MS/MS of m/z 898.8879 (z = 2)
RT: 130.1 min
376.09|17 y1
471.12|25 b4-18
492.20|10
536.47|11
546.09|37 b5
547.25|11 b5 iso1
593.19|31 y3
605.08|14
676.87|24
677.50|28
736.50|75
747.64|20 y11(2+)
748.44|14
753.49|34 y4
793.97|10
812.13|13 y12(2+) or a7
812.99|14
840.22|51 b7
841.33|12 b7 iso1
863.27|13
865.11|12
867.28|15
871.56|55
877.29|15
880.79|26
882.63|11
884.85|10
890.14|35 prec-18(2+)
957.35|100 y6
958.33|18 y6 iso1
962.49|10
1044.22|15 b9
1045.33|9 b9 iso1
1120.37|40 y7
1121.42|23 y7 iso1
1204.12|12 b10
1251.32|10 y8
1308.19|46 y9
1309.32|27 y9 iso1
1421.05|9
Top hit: [+42.0106]-MESVGMYGFC[+57.0215]GC[+57.0215]K[+229.1629]
Estimated confidence: 99%
Alternatives: none found
Mods: acetylation on the N-terminus, carbamidomethylation on C10, carbamidomethylation on C12 and a TMT 6/10/11-plex tag on K13
Theoretical neutral mass: 1795.7605 Da
Error: +0.4 ppm
Matched intensity: 61%
Bond coverage: 8 of 12
Protein: Heat shock protein 12A (Hspa12a, A0A494B917)
Position in protein: 2-14
Measured neutral mass: 1795.761 Da
Residues the ladder does not order: M1-E2, S3-V4, G8-F9, G11-C12

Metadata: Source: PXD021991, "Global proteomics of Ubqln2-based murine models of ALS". Species in the dataset: Homo sapiens and Mus musculus. Experimental condition: material: hippocampus; tmt channels: Ubqln2 knockout and wild type littermates mixed; method: TMT10-plex SPS-MS3, Orbitrap Fusion; fraction: 6. For digestion, trypsin was used. Acquired with CID fragmentation. Fragment masses are of low resolution, good to about 0.5 m/z.